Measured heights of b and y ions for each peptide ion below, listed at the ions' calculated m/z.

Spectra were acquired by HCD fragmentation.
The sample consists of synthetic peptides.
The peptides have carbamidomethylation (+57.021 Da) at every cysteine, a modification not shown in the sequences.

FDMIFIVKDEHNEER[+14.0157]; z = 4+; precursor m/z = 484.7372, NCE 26
189.1346 2 y(1)
263.1026 19 b(2)
318.1772 5 y(2)
349.6645 3 y(5)(2+)
390.5230 2 y(9)(3+)
394.1431 3 b(3)
414.1858 12 y(6)(2+)
428.2177 2 y(10)(3+)
447.2198 4 y(3)
471.6992 4 y(7)(2+)
477.2405 21 y(11)(3+)
507.2272 5 b(4)
514.9352 21 y(12)(3+)
535.7467 21 y(8)(2+)
558.6154 31 y(13)(3+)
561.2627 9 y(4)
585.2809 39 y(9)(2+)
596.9577 45 y(14)(3+)
641.8229 32 y(10)(2+)
654.2956 2 b(5)
698.3217 3 y(5)
715.3572 100 y(11)(2+)
771.8992 25 y(12)(2+)
827.3642 3 y(6)
942.3912 6 y(7)
1070.4861 3 y(8)
1169.5546 1 y(9)

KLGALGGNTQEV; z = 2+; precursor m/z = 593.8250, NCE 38
118.0863 64 y(1)
242.1863 15 b(2)
247.1288 11 y(2)
299.2078 9 b(3)
370.2449 29 b(4)
406.7349 56 b(9)(2+)
483.3289 71 b(5)
535.2855 5 b(11)(2+)
540.3504 27 b(6)
597.3719 45 b(7)
711.4148 100 b(8)
812.4625 45 b(9)
940.5211 38 b(10)
1069.5636 9 b(11)

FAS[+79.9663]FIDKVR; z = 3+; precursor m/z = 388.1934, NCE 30
175.1190 24 y(1)
201.6448 3 y(3)(2+)
219.1128 7 b(2)
259.1583 4 y(4)(2+)
274.1874 21 y(2)
315.7003 13 y(5)(2+)
386.1112 4 b(3)
389.2345 7 y(6)(2+)
402.2823 42 y(3)
517.3093 100 y(4)
630.3933 43 y(5)
777.4617 6 y(6)

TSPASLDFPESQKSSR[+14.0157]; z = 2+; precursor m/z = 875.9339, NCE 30
189.0870 4 b(2)
189.1346 4 y(1)
276.1666 1 y(2)
357.1768 6 b(4)
363.1987 5 y(3)
444.2089 4 b(5)
466.7434 6 y(8)(2+)
491.2936 5 y(4)
540.2776 12 y(9)(2+)
557.2930 3 b(6)
597.7911 4 y(10)(2+)
619.3522 1 y(5)
654.3331 8 y(11)(2+)
672.3199 7 b(7)
697.8492 14 y(12)(2+)
706.3842 13 y(6)
733.3677 6 y(13)(2+)
781.8941 96 y(14)(2+)
819.3883 4 b(8)
825.4101 7 y(15)(2+)
835.4268 7 y(7)
932.4796 100 y(8)
1079.5480 49 y(9)
1194.5750 47 y(10)
1307.6591 13 y(11)
1394.6910 16 y(12)
1465.7281 5 y(13)
1562.7809 5 y(14)